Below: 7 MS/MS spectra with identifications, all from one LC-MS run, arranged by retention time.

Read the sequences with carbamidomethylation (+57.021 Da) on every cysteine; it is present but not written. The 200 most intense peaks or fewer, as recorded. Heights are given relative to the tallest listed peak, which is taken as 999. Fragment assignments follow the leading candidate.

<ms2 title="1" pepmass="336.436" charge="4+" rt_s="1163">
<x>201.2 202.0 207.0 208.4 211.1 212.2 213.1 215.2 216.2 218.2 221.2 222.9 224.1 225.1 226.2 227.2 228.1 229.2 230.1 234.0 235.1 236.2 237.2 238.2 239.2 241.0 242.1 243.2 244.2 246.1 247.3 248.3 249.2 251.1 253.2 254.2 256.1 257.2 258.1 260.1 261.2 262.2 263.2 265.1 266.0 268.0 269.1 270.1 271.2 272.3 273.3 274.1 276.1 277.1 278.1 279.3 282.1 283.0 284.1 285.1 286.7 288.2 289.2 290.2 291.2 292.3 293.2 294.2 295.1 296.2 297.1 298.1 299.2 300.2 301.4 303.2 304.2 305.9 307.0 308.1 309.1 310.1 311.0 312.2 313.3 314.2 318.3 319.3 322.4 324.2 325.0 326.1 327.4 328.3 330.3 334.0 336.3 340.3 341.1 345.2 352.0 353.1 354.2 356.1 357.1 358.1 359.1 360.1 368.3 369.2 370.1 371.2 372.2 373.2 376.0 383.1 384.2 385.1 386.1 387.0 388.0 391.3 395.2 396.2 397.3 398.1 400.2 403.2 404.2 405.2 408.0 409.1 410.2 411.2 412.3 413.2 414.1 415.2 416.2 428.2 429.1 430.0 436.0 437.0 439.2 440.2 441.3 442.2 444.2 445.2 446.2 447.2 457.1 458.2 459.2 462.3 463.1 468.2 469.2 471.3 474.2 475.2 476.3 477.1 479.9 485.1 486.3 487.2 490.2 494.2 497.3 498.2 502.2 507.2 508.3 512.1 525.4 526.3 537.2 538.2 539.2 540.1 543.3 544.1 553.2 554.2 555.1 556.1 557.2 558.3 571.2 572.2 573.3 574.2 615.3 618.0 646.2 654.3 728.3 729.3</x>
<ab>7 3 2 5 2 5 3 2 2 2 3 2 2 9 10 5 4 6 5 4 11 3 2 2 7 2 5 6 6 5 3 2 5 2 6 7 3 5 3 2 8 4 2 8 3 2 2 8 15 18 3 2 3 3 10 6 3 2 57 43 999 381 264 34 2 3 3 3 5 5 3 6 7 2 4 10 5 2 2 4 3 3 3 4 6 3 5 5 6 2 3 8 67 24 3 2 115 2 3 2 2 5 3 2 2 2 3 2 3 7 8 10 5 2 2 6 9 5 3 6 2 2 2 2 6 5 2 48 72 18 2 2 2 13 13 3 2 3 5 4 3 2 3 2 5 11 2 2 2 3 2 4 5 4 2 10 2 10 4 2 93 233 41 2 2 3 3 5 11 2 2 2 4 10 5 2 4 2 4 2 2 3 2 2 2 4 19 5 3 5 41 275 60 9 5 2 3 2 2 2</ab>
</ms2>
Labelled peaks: none
Best match: RLGYQAVSPHSK
Certainty: 90%
Next best: nothing close
Elemental formula: C59H95N19O17; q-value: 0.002; Protein: Quinol oxidase subunit 2 (qoxA, P34957); Protein positions: 290-301; Protein's organism: Bacillus subtilis; Order not shown by the fragments: R1-K12

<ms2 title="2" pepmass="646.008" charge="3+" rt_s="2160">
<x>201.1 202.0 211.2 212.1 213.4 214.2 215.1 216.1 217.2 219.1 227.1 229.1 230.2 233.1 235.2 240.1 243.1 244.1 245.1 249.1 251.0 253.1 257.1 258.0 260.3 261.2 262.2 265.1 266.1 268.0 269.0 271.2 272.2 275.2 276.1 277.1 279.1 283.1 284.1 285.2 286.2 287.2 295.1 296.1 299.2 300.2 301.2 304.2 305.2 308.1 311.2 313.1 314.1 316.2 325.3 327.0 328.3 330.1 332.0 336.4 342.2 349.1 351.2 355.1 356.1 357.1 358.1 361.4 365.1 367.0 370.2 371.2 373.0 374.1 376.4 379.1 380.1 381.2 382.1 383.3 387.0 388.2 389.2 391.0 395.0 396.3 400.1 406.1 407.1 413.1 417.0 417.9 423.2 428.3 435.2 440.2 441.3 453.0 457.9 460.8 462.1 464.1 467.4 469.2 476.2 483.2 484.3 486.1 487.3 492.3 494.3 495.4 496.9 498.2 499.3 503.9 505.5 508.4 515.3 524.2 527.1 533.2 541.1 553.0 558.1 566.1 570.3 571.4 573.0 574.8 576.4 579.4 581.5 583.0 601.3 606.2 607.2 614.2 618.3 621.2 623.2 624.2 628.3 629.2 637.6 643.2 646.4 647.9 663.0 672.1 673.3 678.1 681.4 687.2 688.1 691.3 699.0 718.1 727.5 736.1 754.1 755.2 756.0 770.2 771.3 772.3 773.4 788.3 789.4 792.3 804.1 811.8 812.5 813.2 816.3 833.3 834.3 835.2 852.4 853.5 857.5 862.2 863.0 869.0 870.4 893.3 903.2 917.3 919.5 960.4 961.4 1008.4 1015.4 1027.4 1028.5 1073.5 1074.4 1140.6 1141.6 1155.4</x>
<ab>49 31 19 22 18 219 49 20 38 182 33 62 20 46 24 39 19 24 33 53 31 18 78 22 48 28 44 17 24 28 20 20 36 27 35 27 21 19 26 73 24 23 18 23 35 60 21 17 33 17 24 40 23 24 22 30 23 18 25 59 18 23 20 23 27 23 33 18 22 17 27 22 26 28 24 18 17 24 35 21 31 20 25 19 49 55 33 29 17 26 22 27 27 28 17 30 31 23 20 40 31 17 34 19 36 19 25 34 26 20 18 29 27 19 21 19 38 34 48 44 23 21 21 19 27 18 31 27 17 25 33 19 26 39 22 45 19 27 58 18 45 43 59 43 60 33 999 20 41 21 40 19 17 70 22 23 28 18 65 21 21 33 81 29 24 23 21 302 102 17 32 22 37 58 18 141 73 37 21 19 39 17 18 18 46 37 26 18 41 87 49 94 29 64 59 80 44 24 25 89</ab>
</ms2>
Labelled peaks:
b2+: 214.2
y3+: 305.2
b3+: 313.1
y4+: 406.1
b5+: 484.3
y5+: 566.1
y6+: 623.2
y13++: 663.0
y17++: 812.5
y8+: 833.3
y8+ 13C: 834.3
y10+: 1027.4
y11+: 1140.6
Best match: VNVNGGAIALGHPLGCTGTK
Certainty: 99%
Next best: nothing close
Elemental formula: C82H138N26O26S; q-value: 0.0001; Protein: 3-ketoacyl-CoA thiolase (fadA, O32177); Protein positions: 336-355; Protein's organism: Bacillus subtilis; Order not shown by the fragments: V1-N2, N4-G5, G6-A7, I8-A9, G11-H12, P13-L14, G18-K20

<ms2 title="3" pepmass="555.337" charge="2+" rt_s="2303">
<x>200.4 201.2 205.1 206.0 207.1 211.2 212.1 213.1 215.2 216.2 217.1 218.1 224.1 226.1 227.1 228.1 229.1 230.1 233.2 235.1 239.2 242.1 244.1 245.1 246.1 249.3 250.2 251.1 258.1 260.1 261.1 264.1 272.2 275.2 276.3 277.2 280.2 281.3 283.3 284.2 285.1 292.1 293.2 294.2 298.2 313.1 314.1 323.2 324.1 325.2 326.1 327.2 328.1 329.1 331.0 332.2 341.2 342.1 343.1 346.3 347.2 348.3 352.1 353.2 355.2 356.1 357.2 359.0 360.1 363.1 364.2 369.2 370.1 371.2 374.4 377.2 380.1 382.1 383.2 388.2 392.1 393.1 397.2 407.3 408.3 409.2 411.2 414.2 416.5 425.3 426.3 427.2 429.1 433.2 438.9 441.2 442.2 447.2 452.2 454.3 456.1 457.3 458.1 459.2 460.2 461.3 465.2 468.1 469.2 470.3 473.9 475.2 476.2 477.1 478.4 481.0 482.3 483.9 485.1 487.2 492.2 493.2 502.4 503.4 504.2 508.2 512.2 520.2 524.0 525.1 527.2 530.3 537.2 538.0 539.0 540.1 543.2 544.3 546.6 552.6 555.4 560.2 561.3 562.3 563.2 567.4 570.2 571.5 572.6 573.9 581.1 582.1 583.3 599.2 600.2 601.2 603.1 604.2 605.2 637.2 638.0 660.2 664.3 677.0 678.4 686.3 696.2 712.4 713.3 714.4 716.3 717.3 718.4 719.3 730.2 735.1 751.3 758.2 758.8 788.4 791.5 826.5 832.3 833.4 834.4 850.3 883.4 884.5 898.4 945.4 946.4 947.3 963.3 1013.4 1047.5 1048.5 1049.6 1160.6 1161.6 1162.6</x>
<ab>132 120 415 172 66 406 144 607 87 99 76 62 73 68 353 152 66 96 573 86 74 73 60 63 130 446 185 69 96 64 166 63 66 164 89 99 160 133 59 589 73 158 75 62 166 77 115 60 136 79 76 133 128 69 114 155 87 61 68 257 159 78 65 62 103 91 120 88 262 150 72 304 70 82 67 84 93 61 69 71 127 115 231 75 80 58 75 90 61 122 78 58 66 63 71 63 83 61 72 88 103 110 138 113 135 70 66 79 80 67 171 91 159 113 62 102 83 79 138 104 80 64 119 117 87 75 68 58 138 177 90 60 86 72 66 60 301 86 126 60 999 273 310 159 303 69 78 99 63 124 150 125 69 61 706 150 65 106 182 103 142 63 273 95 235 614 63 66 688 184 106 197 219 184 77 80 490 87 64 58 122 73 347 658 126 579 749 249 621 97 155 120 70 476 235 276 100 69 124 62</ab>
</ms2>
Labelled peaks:
b2+: 227.1
y3+: 275.2
b3+: 284.2
y4-H2O+: 314.1
y4+: 332.2
a4+: 369.2
b4+: 397.2
a5+: 482.3
y6+: 543.2
y6+ 13C: 544.3
b6+: 567.4
y7+: 600.2
y7+ 13C: 601.2
b7+: 664.3
y8+: 713.3
y8+ 13C: 714.4
y9+: 826.5
y10+: 883.4
y10+ 13C: 884.5
Best match: LIGIIGPNGAGK
Certainty: 99%
Next best: nothing close
Elemental formula: C50H88N14O14; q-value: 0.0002; Protein: Manganese transport system ATP-binding protein MntB (mntB, O34338); Protein positions: 31-42; Protein's organism: Bacillus subtilis; Order not shown by the fragments: A10-K12

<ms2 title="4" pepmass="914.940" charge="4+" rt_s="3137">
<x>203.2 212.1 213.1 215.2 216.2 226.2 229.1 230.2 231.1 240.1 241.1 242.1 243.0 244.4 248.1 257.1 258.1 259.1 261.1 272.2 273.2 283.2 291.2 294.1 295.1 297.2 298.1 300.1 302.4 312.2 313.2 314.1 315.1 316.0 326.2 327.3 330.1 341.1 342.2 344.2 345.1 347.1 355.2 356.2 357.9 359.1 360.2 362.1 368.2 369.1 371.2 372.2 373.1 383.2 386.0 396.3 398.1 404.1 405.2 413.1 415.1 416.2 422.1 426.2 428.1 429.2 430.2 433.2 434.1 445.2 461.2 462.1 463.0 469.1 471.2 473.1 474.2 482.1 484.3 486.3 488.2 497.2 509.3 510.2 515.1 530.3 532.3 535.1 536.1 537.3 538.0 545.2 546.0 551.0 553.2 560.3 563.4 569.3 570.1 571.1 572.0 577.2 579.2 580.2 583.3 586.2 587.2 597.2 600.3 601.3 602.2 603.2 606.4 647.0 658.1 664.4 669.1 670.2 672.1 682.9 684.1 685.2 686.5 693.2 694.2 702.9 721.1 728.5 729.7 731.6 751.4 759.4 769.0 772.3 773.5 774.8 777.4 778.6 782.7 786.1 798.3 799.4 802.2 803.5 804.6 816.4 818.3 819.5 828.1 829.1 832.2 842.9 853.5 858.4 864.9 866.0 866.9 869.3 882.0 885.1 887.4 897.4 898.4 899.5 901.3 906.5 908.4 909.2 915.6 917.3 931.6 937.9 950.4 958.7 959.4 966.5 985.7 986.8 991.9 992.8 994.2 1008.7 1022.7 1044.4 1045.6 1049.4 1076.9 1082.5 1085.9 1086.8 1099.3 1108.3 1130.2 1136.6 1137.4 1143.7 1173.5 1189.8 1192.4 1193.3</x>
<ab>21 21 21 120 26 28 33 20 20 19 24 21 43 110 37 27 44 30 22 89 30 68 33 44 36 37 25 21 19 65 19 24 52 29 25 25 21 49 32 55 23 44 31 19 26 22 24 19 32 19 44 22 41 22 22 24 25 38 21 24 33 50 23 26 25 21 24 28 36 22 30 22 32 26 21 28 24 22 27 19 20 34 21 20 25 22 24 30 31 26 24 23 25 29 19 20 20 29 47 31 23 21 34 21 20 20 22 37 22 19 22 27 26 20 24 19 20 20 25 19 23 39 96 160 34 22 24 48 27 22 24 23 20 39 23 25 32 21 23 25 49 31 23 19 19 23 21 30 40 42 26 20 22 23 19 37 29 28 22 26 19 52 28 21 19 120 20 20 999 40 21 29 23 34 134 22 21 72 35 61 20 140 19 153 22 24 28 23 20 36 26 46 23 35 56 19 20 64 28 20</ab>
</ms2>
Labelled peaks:
b3+: 272.2
y3+: 362.1
b4+: 371.2
y4+: 433.2
b6+: 545.2
y5+: 570.1
y6+: 685.2
b13++: 686.5
y14++: 728.5
y7+: 798.3
y7+ 13C: 799.4
y8+: 897.4
y8+ 13C: 898.4
y9+: 1044.4
b22++: 1137.4
Best match: DGVVSSYLHDGLQEGDSIEISAPAGDFVLDHASQK
Certainty: 99%
Next best: nothing close
Elemental formula: C158H242N42O58; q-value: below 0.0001; Protein: Flavohemoprotein (hmp, P49852); Protein positions: 226-260; Protein's organism: Bacillus subtilis; Order not shown by the fragments: D1-V3, Y7-Q13, E14-S21, P23-D26, S33-K35

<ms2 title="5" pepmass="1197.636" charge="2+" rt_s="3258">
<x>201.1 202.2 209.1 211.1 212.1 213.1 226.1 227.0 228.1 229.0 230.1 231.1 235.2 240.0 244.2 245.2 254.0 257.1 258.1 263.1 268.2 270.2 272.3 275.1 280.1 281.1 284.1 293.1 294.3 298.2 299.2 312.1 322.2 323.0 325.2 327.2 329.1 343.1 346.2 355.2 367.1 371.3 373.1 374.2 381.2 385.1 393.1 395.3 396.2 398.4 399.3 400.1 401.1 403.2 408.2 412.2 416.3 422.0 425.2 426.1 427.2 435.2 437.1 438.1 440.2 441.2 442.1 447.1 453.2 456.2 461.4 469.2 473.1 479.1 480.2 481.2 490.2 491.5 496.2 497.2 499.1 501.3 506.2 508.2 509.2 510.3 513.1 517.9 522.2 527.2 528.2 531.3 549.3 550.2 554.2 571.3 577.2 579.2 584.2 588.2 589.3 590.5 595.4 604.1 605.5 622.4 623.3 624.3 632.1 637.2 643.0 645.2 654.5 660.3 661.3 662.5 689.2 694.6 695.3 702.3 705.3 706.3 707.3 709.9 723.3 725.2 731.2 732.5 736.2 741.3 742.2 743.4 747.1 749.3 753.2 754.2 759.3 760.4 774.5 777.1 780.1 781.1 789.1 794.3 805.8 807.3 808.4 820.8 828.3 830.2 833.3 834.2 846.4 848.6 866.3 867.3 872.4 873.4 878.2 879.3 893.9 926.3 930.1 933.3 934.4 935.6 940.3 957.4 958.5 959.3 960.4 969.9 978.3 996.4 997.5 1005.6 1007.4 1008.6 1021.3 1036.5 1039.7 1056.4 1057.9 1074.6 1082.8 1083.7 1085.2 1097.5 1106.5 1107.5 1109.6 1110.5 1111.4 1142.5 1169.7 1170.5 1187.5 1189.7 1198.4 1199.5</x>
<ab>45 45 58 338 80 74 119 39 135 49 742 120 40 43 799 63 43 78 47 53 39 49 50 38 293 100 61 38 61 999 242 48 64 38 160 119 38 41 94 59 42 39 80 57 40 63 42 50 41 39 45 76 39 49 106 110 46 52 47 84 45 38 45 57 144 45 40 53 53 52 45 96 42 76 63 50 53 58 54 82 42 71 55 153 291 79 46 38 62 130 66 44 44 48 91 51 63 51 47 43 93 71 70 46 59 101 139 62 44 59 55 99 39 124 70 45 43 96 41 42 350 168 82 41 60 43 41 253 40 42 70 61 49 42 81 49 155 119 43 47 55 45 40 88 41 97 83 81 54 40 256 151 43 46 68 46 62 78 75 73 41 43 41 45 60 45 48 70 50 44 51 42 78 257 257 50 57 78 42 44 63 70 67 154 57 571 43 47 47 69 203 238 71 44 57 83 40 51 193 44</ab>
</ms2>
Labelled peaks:
y2-H2O+: 226.1
b2+: 230.1
y2+: 244.2
y3-H2O+: 325.2
b3+: 327.2
a4+: 412.2
b4+: 440.2
b4+ 13C: 441.2
y5+: 501.3
b5-H2O+: 509.2
b5+: 527.2
y7+: 645.2
y8+: 732.5
y9+ or b8-H2O+: 833.3
y10+: 996.4
y11+: 1109.6
Best match: TQPLSPLNTAYVIYTSGSTGVPK
Certainty: 99%
Next best: nothing close
Elemental formula: C108H172N26O35; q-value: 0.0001; Protein: Dimodular nonribosomal peptide synthase (dhbF, P45745); Protein positions: 1659-1681; Protein's organism: Bacillus subtilis; Order not shown by the fragments: T1-Q2, P6-V12, Y14-T15, G17-S18, T19-V21, P22-K23

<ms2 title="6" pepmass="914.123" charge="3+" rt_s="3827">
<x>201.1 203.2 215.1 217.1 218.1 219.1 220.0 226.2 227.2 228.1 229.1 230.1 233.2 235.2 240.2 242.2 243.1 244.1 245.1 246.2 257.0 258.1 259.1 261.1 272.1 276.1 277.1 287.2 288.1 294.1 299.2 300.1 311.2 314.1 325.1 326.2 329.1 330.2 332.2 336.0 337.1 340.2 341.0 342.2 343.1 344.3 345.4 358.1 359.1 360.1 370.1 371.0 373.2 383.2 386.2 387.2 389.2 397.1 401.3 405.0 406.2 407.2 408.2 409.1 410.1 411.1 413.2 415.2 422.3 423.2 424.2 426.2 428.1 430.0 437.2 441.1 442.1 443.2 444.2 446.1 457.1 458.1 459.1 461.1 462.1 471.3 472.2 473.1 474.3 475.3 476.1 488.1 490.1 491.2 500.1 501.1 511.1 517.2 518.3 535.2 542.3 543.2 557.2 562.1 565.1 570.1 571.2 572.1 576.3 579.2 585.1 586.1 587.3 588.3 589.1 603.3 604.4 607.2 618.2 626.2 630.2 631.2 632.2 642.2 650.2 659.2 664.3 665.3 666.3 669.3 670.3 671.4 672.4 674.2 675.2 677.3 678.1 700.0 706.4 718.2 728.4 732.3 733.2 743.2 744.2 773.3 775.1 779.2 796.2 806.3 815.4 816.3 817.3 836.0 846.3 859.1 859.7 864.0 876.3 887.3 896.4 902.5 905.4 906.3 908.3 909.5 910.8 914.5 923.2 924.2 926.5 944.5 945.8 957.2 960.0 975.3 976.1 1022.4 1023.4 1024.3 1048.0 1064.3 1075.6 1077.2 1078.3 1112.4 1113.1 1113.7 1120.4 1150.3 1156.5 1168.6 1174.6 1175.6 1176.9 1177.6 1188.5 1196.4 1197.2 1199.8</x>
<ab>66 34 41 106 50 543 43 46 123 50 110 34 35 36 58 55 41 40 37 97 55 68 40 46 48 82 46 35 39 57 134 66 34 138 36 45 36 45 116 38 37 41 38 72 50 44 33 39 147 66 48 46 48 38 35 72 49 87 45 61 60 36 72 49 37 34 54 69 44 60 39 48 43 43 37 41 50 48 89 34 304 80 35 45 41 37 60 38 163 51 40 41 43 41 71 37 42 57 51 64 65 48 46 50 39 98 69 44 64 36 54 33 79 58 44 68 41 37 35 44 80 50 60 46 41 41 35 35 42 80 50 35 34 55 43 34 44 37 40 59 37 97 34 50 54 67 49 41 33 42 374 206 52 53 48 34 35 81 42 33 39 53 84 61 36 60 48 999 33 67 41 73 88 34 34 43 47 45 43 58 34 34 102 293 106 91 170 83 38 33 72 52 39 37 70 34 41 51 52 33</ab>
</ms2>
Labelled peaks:
b2-H2O+: 201.1
b2+: 219.1
y2+: 246.2
b3-H2O+: 314.1
b3+: 332.2
b4+: 389.2
y4+: 474.3
y4+ 13C: 475.3
b5+: 517.2
y5+: 587.3
y7+: 815.4
y7+ 13C: 816.3
b9-H2O+: 905.4
y16++: 909.5
y8-H2O+: 926.5
y8+: 944.5
y9+: 1075.6
y19++: 1077.2
y20++: 1113.1
y10+: 1174.6
y21++: 1176.9
Best match: SMLGQAGFMTGIKEDVMEPMIDLVK
Certainty: 99%
Next best: nothing close
Elemental formula: C119H198N28O37S4; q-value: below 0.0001; Protein: Putative formate dehydrogenase YrhE (yrhE, Q795Y4); Protein positions: 215-239; Protein's organism: Bacillus subtilis; Order not shown by the fragments: S1-M2, G7-M9, T10-D15, P19-M20, D22-L23, V24-K25

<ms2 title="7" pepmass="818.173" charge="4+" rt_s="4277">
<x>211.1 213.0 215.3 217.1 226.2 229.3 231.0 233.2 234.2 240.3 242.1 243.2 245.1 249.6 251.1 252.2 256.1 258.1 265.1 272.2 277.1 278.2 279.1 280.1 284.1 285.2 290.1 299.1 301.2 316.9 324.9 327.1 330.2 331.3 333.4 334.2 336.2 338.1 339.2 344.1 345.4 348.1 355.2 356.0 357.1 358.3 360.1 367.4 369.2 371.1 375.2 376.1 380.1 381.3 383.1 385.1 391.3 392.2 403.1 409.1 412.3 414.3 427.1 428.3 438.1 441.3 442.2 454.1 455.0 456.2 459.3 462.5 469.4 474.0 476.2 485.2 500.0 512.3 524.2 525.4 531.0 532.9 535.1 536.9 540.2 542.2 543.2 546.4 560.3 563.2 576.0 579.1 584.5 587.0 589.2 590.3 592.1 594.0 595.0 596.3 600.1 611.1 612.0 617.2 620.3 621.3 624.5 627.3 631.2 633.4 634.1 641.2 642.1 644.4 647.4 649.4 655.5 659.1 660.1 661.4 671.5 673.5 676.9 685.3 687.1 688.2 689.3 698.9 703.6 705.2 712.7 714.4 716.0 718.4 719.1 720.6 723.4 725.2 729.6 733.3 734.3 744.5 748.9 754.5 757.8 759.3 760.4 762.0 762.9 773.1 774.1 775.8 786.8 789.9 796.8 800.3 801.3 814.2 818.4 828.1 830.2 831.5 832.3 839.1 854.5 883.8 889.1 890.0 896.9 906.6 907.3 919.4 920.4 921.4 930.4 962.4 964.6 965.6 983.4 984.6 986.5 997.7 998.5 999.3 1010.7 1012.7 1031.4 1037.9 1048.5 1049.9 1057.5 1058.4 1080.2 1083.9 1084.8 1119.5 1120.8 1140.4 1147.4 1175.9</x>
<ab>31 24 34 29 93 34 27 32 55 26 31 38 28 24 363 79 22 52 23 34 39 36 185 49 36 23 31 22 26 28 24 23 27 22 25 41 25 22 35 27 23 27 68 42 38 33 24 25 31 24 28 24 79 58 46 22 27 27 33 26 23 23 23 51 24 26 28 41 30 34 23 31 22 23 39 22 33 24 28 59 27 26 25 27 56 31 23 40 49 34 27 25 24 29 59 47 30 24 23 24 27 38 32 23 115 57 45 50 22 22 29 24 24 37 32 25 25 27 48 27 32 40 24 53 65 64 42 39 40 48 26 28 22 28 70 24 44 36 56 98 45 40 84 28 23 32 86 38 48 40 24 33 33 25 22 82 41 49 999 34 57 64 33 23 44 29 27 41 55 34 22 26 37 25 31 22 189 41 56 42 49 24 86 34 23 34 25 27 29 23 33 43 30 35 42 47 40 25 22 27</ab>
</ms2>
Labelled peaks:
a2+: 251.1
b2+: 279.1
b3+: 380.1
y5+: 563.2
y6+: 620.3
y6+ 13C: 621.3
y7+: 733.3
y16++: 906.6
b8+: 920.4
b8+ 13C: 921.4
y26+++: 964.6
y9+: 983.4
Best match: DYTPQEVSAIILQHLKSYAESYLGETVSK
Certainty: 99%
Next best: nothing close
Elemental formula: C147H229N35O49; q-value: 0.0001; Protein: Chaperone protein DnaK (dnaK, P17820); Protein positions: 83-111; Protein's organism: Bacillus subtilis; Order not shown by the fragments: D1-Y2, P4-S8, A9-Q13, H14-E20, S21-Y22, E25-K29

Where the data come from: The sample was prepared from Bacillus subtilis subsp. subtilis NCIB 3610 = ATCC 6051 = DSM 10. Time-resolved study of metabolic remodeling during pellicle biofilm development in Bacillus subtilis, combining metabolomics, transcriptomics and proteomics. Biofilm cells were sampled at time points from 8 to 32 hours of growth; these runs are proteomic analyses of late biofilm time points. The sample: strain: NCIB 3610; material: pellicle biofilm cells; time: 32 h. The proteins had been digested by trypsin. Fragmentation was done with HCD. Low-resolution MS/MS; allow 0.5 m/z on fragment masses.